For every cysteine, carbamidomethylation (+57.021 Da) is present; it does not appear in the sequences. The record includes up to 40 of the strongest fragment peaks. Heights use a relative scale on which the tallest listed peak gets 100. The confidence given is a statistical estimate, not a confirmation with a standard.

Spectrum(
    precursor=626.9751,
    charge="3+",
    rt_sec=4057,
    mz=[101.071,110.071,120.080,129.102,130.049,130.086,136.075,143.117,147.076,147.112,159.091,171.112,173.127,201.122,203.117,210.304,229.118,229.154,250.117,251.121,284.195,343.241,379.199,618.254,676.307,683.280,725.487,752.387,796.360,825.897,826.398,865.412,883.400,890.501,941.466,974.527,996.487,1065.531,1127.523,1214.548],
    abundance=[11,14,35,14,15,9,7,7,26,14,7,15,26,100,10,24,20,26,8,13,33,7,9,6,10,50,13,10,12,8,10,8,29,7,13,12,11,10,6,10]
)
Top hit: DLSLVHSMISLGSCTMK 99%
Formula: C78H135N21O26S3; Error: -0.8 ppm; Share of listed intensity explained: 56%; Bonds covered: 10 of 16; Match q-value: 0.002; From protein: Glycine cleavage system P protein (LOC116297113, A0A6P8I0T1)
Peak annotations: 147.112 (y1); 379.199 (y3); 683.280 (y6); 796.360 (y7); 883.400 (y8); 996.487 (y9); 1127.523 (y10); 1214.548 (y11); 676.307 (y12++); 825.897 (y15++); 229.118 (b2); 752.387 (b7); 129.102 (y1-H2O); 130.086 (y1-NH3); 865.412 (b8-H2O); 1065.531 (b10-H2O); 201.122 (a2); 143.117 (int LG-CO); 171.112 (int LG); 110.071 (imm H); 826.398 (y15++ M+1)

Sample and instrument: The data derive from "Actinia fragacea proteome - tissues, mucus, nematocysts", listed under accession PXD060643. Origin (species): Actinia fragacea. Sample conditions: extract: SDT buffer protein extract, trypsin digest. Digestion: trypsin. Spectrometer: Q Exactive HF.